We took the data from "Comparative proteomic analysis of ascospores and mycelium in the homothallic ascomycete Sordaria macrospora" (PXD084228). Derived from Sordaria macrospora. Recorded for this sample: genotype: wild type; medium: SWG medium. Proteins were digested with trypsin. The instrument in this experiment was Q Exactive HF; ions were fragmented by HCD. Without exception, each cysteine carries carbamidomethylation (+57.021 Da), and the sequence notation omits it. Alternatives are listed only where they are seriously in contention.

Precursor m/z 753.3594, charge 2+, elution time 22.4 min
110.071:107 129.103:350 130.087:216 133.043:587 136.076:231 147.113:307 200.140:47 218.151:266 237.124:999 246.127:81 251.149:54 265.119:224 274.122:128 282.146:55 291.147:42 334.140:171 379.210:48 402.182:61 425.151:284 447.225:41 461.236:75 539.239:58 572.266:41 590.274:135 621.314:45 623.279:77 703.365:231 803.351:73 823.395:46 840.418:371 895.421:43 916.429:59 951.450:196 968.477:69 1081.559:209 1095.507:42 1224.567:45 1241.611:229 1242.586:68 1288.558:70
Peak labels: 147.11 y1 +K, 218.15 y2 +A, 461.24 y4 +NE, 590.27 y5 +E, 703.37 y6 +L, 840.42 y7 +H, 968.48 y8 +Q, 1081.56 y9 +L, 1241.61 y10 +C, 265.12 b2 +TY, 425.15 b3 +C, 803.35 b6 +LQH, 402.18 b6++, 916.43 b7 +L, 1288.56 b10 +ENE, 129.10 y1-H2O, 130.09 y1-NH3, 200.14 y2-H2O, 572.27 y5-H2O, 823.40 y7-NH3, 951.45 y8-NH3, 1224.57 y10-NH3, 237.12 a2, 246.13 internal CL-CO, 251.15 internal HL, 274.12 internal CL, 379.21 internal LQH, 539.24 internal CLQH, 110.07 immonium H, 133.04 immonium C(cam), 136.08 immonium Y
Best hit: TYCLQHLENEAK (confidence 0.99)
Molecular formula: C64H100N18O22S
Error: +4.1 ppm
Intensity explained: 91%
Bond coverage: 9 of 11
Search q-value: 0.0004
From protein: Phosphomannomutase (SMACR_00611, A0A8S8ZKK7)
Organism: Sordaria macrospora
Precursor neutral mass: 1504.704 Da